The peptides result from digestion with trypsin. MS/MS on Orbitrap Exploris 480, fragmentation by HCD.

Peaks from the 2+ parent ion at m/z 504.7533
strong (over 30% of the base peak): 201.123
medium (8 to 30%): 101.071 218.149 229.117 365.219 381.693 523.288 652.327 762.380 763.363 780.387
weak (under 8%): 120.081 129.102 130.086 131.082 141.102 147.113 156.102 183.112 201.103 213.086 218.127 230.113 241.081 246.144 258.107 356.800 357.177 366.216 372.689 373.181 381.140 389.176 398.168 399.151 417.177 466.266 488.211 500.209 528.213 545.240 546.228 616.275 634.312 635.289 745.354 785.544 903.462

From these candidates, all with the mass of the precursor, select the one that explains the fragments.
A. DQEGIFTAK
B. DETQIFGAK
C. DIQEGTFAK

C, namely DIQEGTFAK. The number of matched b and y ions is 3 for A, 2 for B and 9 for C.

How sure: very high
Fragment ions:
* 201.123 = a2
* 763.363 = y7-NH3
* 780.387 = y7
* 652.327 = y6
* 523.288 = y5
* 381.693 = y7-H2O(2+)
* 101.071 = Imm-Q
* 762.380 = y7-H2O
* 365.219 = y3
* 229.117 = b2
* 218.149 = y2
* 147.113 = y1
* 129.102 = y1-H2O
* 466.266 = y4
* 258.107 = QE internal
* 357.177 = b3
* 130.086 = y1-NH3
* 120.081 = Imm-F
* 230.113 = QE-CO internal